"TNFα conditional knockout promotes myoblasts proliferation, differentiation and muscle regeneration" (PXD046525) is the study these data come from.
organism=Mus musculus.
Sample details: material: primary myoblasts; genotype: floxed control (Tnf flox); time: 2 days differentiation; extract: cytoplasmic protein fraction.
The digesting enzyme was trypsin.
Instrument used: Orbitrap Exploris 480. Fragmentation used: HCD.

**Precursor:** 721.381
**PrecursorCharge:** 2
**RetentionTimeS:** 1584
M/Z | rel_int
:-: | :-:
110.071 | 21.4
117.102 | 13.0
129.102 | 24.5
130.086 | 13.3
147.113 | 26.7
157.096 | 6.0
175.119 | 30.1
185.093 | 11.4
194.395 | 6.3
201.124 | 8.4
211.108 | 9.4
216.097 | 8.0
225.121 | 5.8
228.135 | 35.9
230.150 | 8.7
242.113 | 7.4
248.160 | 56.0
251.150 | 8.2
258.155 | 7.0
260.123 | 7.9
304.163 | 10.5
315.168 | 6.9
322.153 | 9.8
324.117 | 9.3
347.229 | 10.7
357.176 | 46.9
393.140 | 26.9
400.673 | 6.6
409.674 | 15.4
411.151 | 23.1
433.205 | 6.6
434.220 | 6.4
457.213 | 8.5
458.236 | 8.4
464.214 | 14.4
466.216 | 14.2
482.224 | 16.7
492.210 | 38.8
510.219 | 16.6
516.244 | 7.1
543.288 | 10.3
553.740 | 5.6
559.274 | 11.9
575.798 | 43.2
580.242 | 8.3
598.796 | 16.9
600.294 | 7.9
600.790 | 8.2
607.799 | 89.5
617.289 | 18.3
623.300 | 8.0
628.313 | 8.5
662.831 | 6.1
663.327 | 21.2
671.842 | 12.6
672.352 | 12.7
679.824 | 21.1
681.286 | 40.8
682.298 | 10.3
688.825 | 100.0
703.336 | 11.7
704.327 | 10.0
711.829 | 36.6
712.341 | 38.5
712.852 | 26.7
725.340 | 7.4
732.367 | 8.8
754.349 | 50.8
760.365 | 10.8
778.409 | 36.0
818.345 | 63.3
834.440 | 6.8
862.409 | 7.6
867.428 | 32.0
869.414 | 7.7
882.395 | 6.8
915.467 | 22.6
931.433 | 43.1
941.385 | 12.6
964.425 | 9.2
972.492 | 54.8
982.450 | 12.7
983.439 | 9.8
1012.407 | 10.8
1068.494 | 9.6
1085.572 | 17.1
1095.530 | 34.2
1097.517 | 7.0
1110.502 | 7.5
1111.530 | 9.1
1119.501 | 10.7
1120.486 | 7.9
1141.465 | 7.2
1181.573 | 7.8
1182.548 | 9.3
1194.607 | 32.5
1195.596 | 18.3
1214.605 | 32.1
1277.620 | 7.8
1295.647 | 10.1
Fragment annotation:
y(1) +K	147.113
y(2) +T	248.160
y(3) +V	347.229
y(8)	778.409
y(9) +H	915.467
y(9)^2+	458.236
y(10) +G	972.492
y(11) +L	1085.572
y(11)^2+	543.288
y(12) +E	1214.605
y(13)^2+ +Q	671.842
b(2) +VQ	228.135
b(3) +E	357.176
b(10)	982.450
b(11) +L	1095.530
b(12) +V	1194.607
b(13) +T	1295.647
y(1)-H2O	129.102
y(1)-NH3	130.086
y(2)-H2O	230.150
y(12)-H2O^2+	598.796
y(13)-H2O^2+	662.831
y(13)-NH3^2+	663.327
b(2)-NH3	211.108
b(7)-NH3	704.327
b(10)-H2O	964.425
b(13)-H2O	1277.620
precursor-NH3^2+	712.852
H immonium	110.071
Likeliest peptide: VQELGHGCSALVTK, very strong
Modified residues: none; Elemental formula: C61H104N18O20S; Explained intensity: 34%; Taxon: Mus musculus; Precursor neutral mass: 1440.747 Da; Order taken from the database: G7-A10